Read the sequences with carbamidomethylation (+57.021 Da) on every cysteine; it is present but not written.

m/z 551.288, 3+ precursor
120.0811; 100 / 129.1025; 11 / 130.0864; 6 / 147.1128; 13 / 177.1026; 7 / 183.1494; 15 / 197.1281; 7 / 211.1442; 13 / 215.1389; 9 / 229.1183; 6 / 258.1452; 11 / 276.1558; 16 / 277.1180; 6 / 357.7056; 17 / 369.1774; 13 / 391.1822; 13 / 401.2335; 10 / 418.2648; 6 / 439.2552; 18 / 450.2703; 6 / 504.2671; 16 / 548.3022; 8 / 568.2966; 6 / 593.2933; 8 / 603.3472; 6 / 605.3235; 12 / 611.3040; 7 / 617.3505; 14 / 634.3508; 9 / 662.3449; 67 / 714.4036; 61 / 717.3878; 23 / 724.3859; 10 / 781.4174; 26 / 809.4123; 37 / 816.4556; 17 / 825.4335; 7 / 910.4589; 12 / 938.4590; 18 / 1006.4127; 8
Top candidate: RMIFGGFEPLLDEK
Conf.: high, 99%
Modified residues: none
Intensity explained: 81%
Cleavages seen: 11 of 13
Protein match: DUF1428 domain-containing protein (F7D13_04430, A0ABX6EET3)
Explained peaks:
mz,ion
147.11,y1
276.16,y2
391.18,y3
504.27,y4
617.35,y5
714.40,y6
357.71,y6^2
401.23,b3
548.30,b4
605.32,b5
662.34,b6
809.41,b7
938.46,b8
129.10,y1-H2O
130.09,y1-NH3
258.15,y2-H2O
825.43,y7-H2O
634.35,a6
781.42,a7
910.46,a8
183.15,int(PL-CO)
211.14,int(PL)
229.12,int(LD)
277.12,int(FE)
439.26,int(PLLD)
568.30,int(PLLDE)
120.08,imm F
Further peaks fit a co-eluting peptide: EIGPVDILVNNAGITK, 3+, precursor 551.64. Ions: y4 418.26, y6 603.35, b6 611.30, y7 717.39, b7 724.39, y8 816.46

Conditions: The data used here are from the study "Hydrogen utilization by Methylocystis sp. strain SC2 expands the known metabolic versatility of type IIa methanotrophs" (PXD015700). The sample was obtained from Methylocystis hydrogenophila. The sample: strain: SC2; material: cells. Digestion of the proteins employed trypsin. Instrument: Q Exactive.